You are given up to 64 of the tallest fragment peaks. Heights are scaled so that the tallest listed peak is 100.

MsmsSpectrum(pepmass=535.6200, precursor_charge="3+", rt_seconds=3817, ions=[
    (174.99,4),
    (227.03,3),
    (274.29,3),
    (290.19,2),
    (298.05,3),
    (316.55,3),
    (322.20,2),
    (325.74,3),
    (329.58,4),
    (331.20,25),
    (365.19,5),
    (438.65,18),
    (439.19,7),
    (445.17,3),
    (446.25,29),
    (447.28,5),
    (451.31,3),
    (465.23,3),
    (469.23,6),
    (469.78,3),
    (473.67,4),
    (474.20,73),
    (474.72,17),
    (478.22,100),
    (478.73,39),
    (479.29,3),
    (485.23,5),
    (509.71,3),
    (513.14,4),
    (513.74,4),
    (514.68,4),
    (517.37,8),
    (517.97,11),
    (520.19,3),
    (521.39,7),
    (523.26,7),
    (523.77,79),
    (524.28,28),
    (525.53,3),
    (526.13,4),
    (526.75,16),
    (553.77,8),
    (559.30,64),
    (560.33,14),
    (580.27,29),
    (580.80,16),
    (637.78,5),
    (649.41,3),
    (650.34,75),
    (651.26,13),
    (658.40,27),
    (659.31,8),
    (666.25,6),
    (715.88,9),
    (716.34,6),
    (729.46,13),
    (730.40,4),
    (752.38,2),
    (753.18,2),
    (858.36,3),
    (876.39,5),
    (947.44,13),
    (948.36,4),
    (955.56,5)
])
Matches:
1. (tmtpro)-DTEPEAVIDGVR (confidence 99%)
Formula: C62[13C]7H114N16[15N]2O25; Calculated mass: 1603.8378 Da; Cleavages seen: 9 of 11; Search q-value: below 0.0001; Source protein: D-inositol 3-phosphate glycosyltransferase (KY5_0165c, A0A291Q0Y9); Residues: 55-66; Taxon: Streptomyces formicae; Measured neutral mass: 1603.838 Da; Residues whose order the peaks leave open: D1-T2, P4-E5
Explained peaks: 274.29 y(2) | 331.20 y(3) | 446.25 y(4) | 559.30 y(5) | 658.40 y(6) | 729.46 y(7) | 365.19 y(7)^2 | 955.56 y(9) | 478.22 y(9)^2 | 521.39 b(2) | 650.34 b(3) | 876.39 b(5) | 947.44 b(6) | 474.20 b(6)^2 | 523.77 b(7)^2 | 580.27 b(8)^2 | 715.88 b(11)^2 | 447.28 y(4)+i | 560.33 y(5)+i | 651.26 b(3)+i | 659.31 y(6)+i | 730.40 y(7)+i | 948.36 b(6)+i

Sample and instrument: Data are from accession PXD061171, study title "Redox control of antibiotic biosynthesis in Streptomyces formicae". The sample was sourced from Streptomyces formicae. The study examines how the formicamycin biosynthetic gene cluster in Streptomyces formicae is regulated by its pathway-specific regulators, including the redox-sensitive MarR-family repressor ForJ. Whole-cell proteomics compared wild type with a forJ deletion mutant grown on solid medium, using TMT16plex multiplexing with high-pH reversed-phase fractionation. Sample conditions: material: whole-cell biomass; medium: SFM agar; time: 5 days growth. Enzymatic digestion was performed using trypsin. How were the spectra acquired? On Orbitrap Eclipse, using CID. Fragment m/z values are accurate only to about 0.5.